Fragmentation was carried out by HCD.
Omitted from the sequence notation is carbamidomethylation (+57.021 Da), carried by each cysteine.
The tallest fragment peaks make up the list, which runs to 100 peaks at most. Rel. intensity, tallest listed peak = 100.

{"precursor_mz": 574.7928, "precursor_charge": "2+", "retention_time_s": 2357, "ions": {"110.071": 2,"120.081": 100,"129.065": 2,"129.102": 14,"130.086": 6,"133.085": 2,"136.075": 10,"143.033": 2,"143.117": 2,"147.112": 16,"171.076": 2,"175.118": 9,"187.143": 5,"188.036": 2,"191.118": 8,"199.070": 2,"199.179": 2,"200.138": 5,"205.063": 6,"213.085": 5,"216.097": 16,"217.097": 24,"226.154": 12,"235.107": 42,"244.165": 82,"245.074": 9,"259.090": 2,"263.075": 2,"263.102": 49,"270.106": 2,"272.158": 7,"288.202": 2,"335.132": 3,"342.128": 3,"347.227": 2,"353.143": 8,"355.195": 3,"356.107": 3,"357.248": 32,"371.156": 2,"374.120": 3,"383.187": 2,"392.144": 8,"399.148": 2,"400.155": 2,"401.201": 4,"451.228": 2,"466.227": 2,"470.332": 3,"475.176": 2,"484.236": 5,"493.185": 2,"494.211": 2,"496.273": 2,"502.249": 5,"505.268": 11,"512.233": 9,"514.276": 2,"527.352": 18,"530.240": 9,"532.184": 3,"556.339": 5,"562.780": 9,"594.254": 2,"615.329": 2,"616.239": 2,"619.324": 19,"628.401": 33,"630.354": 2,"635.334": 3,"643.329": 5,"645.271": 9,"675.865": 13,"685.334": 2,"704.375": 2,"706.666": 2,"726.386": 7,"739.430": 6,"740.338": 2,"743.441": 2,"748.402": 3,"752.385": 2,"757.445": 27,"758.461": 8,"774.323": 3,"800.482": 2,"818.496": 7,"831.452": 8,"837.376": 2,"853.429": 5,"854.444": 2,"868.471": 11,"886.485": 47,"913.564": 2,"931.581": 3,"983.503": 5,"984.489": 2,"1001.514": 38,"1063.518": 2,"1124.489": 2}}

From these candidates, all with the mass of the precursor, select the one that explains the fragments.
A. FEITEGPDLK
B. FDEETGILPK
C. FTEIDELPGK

Candidate B.

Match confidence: near certain
Fragment ions:
- 120.081: F immonium
- 129.102: y1-H2O
- 130.086: y1-NH3
- 147.112: y1
- 226.154: y2-H2O
- 235.107: a2
- 244.165: y2
- 245.074: int DE
- 259.090: int EE
- 263.102: b2
- 272.158: int TGI
- 356.107: int DEE-H2O
- 357.248: y3
- 374.120: int DEE
- 392.144: b3
- 401.201: int ETGI
- 470.332: y4
- 527.352: y5
- 628.401: y6
- 739.430: y7-H2O
- 757.445: y7
- 774.323: b7-H2O
- 868.471: y8-H2O
- 886.485: y8
- 983.503: y9-H2O
- 984.489: y9-NH3
- 1001.514: y9